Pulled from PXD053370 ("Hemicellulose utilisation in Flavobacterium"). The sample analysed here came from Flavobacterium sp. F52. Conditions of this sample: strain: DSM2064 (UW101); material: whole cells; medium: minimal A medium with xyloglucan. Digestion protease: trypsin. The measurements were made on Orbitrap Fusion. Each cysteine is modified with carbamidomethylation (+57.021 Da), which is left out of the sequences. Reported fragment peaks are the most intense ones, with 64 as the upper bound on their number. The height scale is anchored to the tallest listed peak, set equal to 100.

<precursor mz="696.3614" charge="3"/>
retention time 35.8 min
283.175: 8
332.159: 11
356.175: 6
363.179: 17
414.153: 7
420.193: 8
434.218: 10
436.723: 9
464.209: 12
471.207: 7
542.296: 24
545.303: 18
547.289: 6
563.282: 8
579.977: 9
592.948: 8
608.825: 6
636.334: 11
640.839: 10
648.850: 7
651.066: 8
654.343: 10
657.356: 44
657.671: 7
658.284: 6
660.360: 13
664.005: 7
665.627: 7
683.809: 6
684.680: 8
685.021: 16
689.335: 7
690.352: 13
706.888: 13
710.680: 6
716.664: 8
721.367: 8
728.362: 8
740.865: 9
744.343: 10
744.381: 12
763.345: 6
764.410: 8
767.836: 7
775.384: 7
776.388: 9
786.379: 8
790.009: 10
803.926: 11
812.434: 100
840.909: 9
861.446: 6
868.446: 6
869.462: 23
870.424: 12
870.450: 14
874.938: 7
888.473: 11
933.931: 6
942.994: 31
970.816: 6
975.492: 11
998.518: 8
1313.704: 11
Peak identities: 332.159 b3-H2O | 464.209 b4 | 547.289 y4 | 579.977 y15+++ | 608.825 y10++ | 648.850 y11-NH3++ | 654.343 internal-PQISLD | 657.356 y11++ | 658.284 b6-NH3 | 660.360 y5 | 690.352 precursor-H2O+++ | 706.888 y12++ | 775.384 y6 | 803.926 y14-NH3++ | 812.434 y14++ | 869.462 y15++ | 870.450 y7-H2O | 888.473 y7 | 942.994 y16++ | 975.492 y8 | 1313.704 y11
Putative peptide: TTFNPNVPQISLDIDREK [near certain, 99%]
Calculated mass: 2086.0695 Da; Error: -3.4 ppm; Backbone bonds with an ion: 11 of 17